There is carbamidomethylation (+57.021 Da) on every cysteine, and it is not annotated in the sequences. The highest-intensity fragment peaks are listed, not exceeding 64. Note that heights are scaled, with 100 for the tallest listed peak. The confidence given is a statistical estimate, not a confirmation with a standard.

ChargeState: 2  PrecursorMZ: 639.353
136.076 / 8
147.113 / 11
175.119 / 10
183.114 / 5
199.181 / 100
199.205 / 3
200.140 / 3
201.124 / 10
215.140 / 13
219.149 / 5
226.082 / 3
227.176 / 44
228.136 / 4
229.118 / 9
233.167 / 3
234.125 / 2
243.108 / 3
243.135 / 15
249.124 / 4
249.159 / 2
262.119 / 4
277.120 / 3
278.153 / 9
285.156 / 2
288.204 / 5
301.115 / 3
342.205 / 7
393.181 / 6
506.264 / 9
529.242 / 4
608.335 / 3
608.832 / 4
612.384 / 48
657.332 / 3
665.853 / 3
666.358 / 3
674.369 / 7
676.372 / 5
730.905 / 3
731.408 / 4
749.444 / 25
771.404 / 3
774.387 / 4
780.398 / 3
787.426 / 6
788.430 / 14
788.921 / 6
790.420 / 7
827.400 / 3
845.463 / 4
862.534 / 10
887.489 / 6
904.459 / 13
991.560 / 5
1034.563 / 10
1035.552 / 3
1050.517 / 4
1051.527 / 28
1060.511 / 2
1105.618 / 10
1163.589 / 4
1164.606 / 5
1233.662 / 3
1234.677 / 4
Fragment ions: [(147.11, "y1 +K"), (278.15, "y2 +M"), (393.18, "y3 +D"), (506.26, "y4 +I"), (676.37, "y6 +GL"), (790.42, "y7 +N"), (904.46, "y8 +N"), (1051.53, "y9 +F"), (1164.61, "y10 +I"), (227.18, "b2 +II"), (199.18, "a2"), (201.12, "internal ID-CO"), (229.12, "internal ID"), (234.13, "internal FN-CO"), (262.12, "internal FN"), (285.16, "internal NGL"), (342.21, "internal LID")]
Proposed peptide: IIFNNGLIDMK (confidence 0.99)
Modifications: none
Theoretical neutral mass: 1276.6849 Da
Intensity explained: 47%
Bond coverage: 9 of 10
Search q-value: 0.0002
Measured neutral mass: 1276.691 Da
Further peaks fit a co-eluting peptide: ILLDLNQNEIHPNILR [z=3] - y1 175.12, y2 288.20, y5 612.38, y6 749.44, y7 862.53, y9 1105.62

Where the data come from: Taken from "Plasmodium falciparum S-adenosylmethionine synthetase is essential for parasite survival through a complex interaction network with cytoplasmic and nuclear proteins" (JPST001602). Recorded for this sample: organism: Plasmodium falciparum; strain: NF54; extract: streptavidin pull-down of biotinylated proteins; method: nanoLC-MS/MS Orbitrap Exploris 480 DDA positive mode. Proteins were digested with trypsin. These are HCD spectra.